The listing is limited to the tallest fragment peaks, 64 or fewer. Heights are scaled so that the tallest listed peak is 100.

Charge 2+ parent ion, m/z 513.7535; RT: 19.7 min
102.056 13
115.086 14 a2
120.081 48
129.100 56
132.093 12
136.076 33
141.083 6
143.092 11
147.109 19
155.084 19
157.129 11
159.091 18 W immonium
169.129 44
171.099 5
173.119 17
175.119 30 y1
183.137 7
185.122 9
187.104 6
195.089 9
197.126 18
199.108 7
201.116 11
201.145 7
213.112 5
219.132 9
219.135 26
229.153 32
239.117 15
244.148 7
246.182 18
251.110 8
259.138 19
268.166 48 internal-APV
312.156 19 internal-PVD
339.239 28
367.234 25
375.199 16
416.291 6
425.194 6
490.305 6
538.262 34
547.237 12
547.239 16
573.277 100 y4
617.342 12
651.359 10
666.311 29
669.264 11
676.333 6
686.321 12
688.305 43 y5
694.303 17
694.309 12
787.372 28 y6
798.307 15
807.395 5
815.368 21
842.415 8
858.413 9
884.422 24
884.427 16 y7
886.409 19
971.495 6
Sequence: AAPVDPWDR (confidence 99%)
Monoisotopic mass: 1025.4930 Da
Explained intensity: 27%
Measured neutral mass: 1025.492 Da
Order not fixed by the main ion series: P6-D8
Probably co-isolated: WIRDDEALYAER, 3+, precursor 512.92. Ions: y3 375.20, y4 538.26, b5 686.32, b6 815.37, b7 886.41

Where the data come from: enzyme=trypsin.